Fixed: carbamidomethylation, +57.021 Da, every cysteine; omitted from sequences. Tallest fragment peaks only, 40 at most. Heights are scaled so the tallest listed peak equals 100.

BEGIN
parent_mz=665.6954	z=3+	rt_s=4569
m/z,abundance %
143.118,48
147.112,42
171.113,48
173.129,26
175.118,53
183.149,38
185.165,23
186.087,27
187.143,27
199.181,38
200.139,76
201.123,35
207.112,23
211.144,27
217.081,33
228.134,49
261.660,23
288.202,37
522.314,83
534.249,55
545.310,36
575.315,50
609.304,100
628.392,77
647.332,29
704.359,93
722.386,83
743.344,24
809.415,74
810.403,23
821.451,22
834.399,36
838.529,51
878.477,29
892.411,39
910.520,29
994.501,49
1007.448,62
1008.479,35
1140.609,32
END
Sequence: KLVMGVPLYGQSFSLAER (90%)
Calculated monoisotopic mass: 1994.0659 Da; Error: -0.8 ppm; Intensity explained: 32%; Backbone bonds with an ion: 7 of 17; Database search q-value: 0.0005; Source protein: Chitinase (A0A7M7QHC3); Taxon: Nasonia vitripennis; Neutral mass: 1994.064 Da
Marked peaks:
- 704.36: y6-H2O
- 722.39: y6
- 628.39: b6
- 809.42: y7
- 175.12: y1
- 838.53: b8
- 575.32: y5
- 994.50: y9
- 228.13: b4-NH3++

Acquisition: The biological material was derived from Nasonia vitripennis. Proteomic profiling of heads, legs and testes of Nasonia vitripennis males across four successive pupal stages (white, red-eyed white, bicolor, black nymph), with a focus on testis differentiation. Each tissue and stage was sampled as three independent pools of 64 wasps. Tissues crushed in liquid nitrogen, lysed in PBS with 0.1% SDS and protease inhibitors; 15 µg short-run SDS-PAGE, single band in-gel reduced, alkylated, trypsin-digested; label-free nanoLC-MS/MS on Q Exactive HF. The sample was digested using trypsin. Mass spectrometer used: Q Exactive HF.